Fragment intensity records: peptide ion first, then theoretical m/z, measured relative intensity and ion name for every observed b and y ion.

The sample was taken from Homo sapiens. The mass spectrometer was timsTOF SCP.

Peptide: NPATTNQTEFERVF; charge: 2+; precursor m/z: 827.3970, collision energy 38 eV
384.188	692	b4
421.256	648	y3
550.298	561	y4
828.385	999	b8
927.457	517	y7

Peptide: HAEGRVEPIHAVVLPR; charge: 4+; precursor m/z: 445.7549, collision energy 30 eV
272.172	488	y2
338.146	819	b3
385.256	566	y3
390.193	722	b7++
396.248	903	y7++
438.720	800	b8++
484.324	999	y4
495.262	566	b9++
551.268	271	b5
563.791	566	b10++
583.393	987	y5
615.372	54	y11++
650.337	596	b6
654.430	837	y6
779.379	415	b7
791.489	488	y7
876.432	199	b8

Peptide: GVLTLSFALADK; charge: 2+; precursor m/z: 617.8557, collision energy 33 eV
371.229	686	b4
751.398	999	y7
864.483	860	y8
965.530	660	y9
973.572	869	b10
1078.614	339	y10

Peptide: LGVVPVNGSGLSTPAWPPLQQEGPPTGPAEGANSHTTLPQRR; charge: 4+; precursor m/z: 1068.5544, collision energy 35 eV
270.181	773	b3
369.250	528	b4
769.395	999	y14++
994.009	314	y19++
1022.520	490	y20++
1087.041	333	y21++
1537.783	440	y14

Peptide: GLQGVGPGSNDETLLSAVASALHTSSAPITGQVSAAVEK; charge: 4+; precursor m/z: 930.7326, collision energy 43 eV
356.193	939	b4
455.261	414	b5
600.335	999	y12++
604.330	656	y6
888.479	818	y9
982.459	545	b11
1212.549	959	b13
1261.130	494	b27++

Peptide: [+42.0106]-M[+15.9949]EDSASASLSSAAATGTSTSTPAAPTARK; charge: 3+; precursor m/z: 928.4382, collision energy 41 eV
303.214	240	y2
319.096	774	b2
374.251	310	y3
406.243	392	y8++
434.123	818	b3
456.767	230	y9++
475.299	167	y4
521.155	704	b4
550.807	293	y11++
572.352	467	y5
592.192	656	b5
594.323	210	y12++
643.389	128	y6
673.357	251	y14++
679.224	518	b6
714.426	213	y7
723.881	244	y15++
750.261	126	b7
759.400	247	y16++
794.918	251	y17++
811.478	348	y8
830.437	324	y18++
837.293	356	b8
873.953	259	y19++
912.526	85	y9
917.469	767	y20++
950.377	97	b9
974.011	552	y21++
999.558	160	y10
1017.527	563	y22++
1037.409	237	b10
1053.045	815	y23++
1096.561	999	y24++
1100.606	77	y11
1132.080	232	y25++
1175.596	191	y26++
1187.638	97	y12
1233.109	48	y27++
1288.686	68	y13
1297.631	240	y28++
1345.707	133	y14
1446.755	65	y15
1517.792	46	y16

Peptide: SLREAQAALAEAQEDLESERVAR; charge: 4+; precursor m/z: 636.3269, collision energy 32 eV
357.224	720	b3
378.704	686	b7++
414.222	798	b8++
480.267	999	y8++
486.267	363	b4
506.283	631	b10++
602.302	938	y10++
666.331	497	y11++
685.363	251	b6
701.850	530	y12++
756.400	580	b7
766.371	391	y13++
801.890	469	y14++
827.437	508	b8
858.432	832	y15++
893.950	463	y16++

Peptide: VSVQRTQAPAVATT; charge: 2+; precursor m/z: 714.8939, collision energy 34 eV
221.113	400	y2
286.176	512	b3
391.219	458	y4
462.256	171	y5
559.309	663	y6
570.336	234	b5
630.346	341	y7
671.383	463	b6
799.442	351	b7
870.479	409	b8
967.532	424	b9
1038.569	999	b10
1137.637	331	b11
1143.612	180	y11
1208.675	127	b12

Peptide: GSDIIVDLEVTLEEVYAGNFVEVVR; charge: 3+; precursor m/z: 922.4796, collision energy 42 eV
373.172	910	b4
431.743	89	y7++
486.256	505	b5
585.324	544	b6
601.367	623	y5
748.435	999	y6
990.537	495	y9
1041.546	574	b10
1140.592	722	y20++
1381.711	346	y12

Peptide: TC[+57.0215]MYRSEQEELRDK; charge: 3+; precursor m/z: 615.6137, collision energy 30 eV
393.126	502	b3
528.716	741	b8++
531.325	552	y4
593.237	472	b9++
660.367	705	y5
712.291	331	b5
726.857	631	y11++
789.410	490	y6
792.351	509	b12++
792.378	999	y12++
872.393	539	y13++
928.365	552	b7
1133.543	239	y9

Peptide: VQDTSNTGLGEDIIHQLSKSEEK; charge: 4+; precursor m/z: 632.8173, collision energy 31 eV
405.198	399	y3
444.209	569	b4
474.753	575	y8++
492.230	476	y4
531.241	295	b5
543.283	388	y9++
599.825	171	y10++
620.325	238	y5
645.284	383	b6
656.367	616	y11++
707.357	300	y6
713.880	766	y12++
746.332	378	b7
778.402	518	y13++
803.353	611	b8
806.912	999	y14++
820.441	342	y7
863.455	331	y15++
891.965	461	y16++
942.489	952	y17++
948.500	52	y8
1085.559	471	y9
1198.643	254	y10

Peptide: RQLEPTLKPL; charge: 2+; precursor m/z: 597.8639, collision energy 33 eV
229.155	464	y2
357.250	453	y3
398.251	273	b3
470.334	236	y4
527.294	292	b4
624.346	187	b5
725.394	254	b6
797.477	94	y7
838.478	374	b7
966.573	999	b8